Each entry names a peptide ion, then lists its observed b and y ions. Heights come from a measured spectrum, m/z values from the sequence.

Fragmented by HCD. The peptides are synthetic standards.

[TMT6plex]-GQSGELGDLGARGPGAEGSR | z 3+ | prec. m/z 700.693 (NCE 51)
175.119=100.0 y(1)
688.346=82.0 b(5)
319.172=80.0 y(3)
287.192=59.0 b(1)
415.250=54.0 b(2)
559.304=50.0 b(4)
730.348=43.0 y(8)
502.282=33.0 b(3)
673.326=29.0 y(7)
973.479=26.0 b(8)
564.299=21.0 y(12)++
576.274=19.0 y(6)
448.215=12.0 y(4)
262.151=10.0 y(2)
519.252=9.0 y(5)
337.167=7.0 y(7)++
801.430=7.0 b(6)
479.247=6.0 y(10)++
858.452=6.0 b(7)
507.757=3.0 y(11)++
1143.584=3.0 b(10)
443.728=2.0 y(9)++
1086.563=2.0 b(9)

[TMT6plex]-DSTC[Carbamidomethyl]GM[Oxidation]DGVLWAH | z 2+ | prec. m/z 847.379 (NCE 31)
156.077=100.0 y(1)
227.114=42.0 y(2)
1168.481=21.0 b(9)
413.193=19.0 y(3)
1281.565=18.0 b(10)
345.197=14.0 b(1)
1069.413=11.0 b(8)
526.277=10.0 y(4)
750.329=7.0 b(5)
1012.391=7.0 b(7)
682.367=6.0 y(6)
693.307=6.0 b(4)
1467.645=6.0 b(11)
432.229=3.0 b(2)
797.394=3.0 y(7)

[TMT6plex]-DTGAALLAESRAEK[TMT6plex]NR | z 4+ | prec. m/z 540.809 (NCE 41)
645.341=100.0 b(5)
574.303=68.0 b(4)
693.383=57.3 b(12)++
503.266=37.3 b(3)
363.882=30.7 y(7)+++
758.425=25.3 b(6)
657.864=24.0 b(11)++
701.902=21.3 y(10)++
606.013=14.7 y(15)+++
345.197=13.3 b(1)
662.706=10.7 b(15)+++
829.481=10.7 y(13)++
793.962=8.0 y(12)++
857.992=8.0 y(14)++
908.516=8.0 y(15)++
446.245=6.7 b(2)
468.270=6.7 y(10)+++
175.119=5.3 y(1)
323.714=5.3 y(3)++
572.330=5.3 y(14)+++
423.753=4.0 y(5)++
430.576=4.0 y(9)+++
505.965=4.0 y(11)+++
388.235=2.7 y(4)++
406.897=2.7 y(8)+++
529.644=2.7 y(12)+++
545.320=2.7 y(7)++
553.323=2.7 y(13)+++
609.841=2.7 y(8)++

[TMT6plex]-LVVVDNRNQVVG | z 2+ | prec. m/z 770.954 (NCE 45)
343.254=100.0 b(1)
442.323=81.0 b(2)
541.391=71.0 b(3)
786.422=68.0 y(7)
755.486=34.0 b(5)
640.460=25.0 b(4)
869.529=9.0 b(6)
1099.585=6.0 y(10)
672.379=5.0 y(6)
1198.654=5.0 y(11)
175.108=4.0 y(2)
1000.517=4.0 y(9)
513.319=3.0 b(7)++
570.340=3.0 b(8)++
634.370=3.0 b(9)++
901.449=3.0 y(8)

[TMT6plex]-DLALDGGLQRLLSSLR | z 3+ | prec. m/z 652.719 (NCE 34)
600.365=100.0 y(11)++
757.429=30.0 b(5)
175.119=15.0 y(1)
345.197=5.0 b(1)
529.318=5.0 b(3)
634.862=5.0 b(10)++
642.402=5.0 b(4)
657.878=5.0 y(12)++
806.481=5.0 y(15)++
834.978=5.0 b(14)++

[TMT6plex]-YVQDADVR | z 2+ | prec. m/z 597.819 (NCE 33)
274.187=100.0 y(2)
921.452=56.0 b(6)
735.387=15.0 b(4)
175.119=9.0 y(1)
460.251=9.0 y(4)
393.234=6.0 b(1)
492.302=5.0 b(2)
620.361=3.0 b(3)
802.405=2.0 y(7)
806.425=2.0 b(5)
1020.520=2.0 b(7)

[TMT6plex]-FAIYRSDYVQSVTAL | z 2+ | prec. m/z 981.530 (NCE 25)
880.477=100.0 y(8)
829.941=75.0 b(12)++
915.983=70.0 b(14)++
780.406=33.0 b(11)++
736.890=16.0 b(10)++
541.795=11.0 b(7)++
1082.583=10.0 b(7)
304.187=9.0 y(3)
377.239=7.0 b(1)
1344.715=6.0 b(9)
448.276=5.0 b(2)
561.360=5.0 b(3)
618.346=5.0 y(6)
1472.774=5.0 b(10)
203.139=4.0 y(2)
672.861=4.0 b(9)++
1658.874=4.0 b(12)
1245.646=3.0 b(8)
490.287=2.0 y(5)
623.327=2.0 b(8)++
724.423=2.0 b(4)
1401.701=2.0 y(12)
1559.806=2.0 b(11)
1585.822=2.0 y(14)
132.102=1.0 y(1)
403.255=1.0 y(4)

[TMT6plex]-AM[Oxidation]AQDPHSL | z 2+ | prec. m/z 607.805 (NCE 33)
762.365=100.0 b(5)
453.246=74.0 y(4)
498.742=25.0 b(7)++
356.193=13.0 y(3)
542.258=13.0 b(8)++
110.071=11.0 immonium H
647.338=5.0 b(4)
859.418=5.0 b(6)
519.280=4.0 b(3)
301.207=3.0 b(1)
219.134=2.0 y(2)
448.243=2.0 b(2)

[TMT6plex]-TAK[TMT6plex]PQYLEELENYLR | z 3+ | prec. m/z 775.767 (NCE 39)
380.260=100.0 b(3)++
175.119=97.0 y(1)
492.816=82.0 b(5)++
759.932=81.0 b(9)++
574.347=76.0 b(6)++
695.411=56.0 b(8)++
630.889=48.0 b(7)++
565.309=45.0 y(4)
331.218=39.0 b(1)
402.255=37.0 b(2)
816.474=27.0 b(10)++
880.995=27.0 b(11)++
807.436=25.0 y(6)
1065.521=25.0 y(8)
936.479=23.0 y(7)
1566.780=20.0 y(12)
1178.605=17.0 y(9)
938.017=15.0 b(12)++
998.041=12.0 y(14)++
288.203=11.0 y(2)
1341.668=11.0 y(10)
451.266=10.0 y(3)
1076.091=9.0 b(14)++
962.523=6.0 y(13)++
428.786=5.0 b(4)++

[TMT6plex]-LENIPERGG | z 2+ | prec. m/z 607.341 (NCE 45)
586.340=100.0 b(3)
472.297=39.0 b(2)
289.162=26.0 y(3)
343.254=26.0 b(1)
515.257=22.0 y(5)
699.424=21.0 b(4)
742.384=16.0 y(7)
541.314=8.0 b(7)++
628.341=8.0 y(6)
871.427=7.0 y(8)
133.061=5.0 y(2)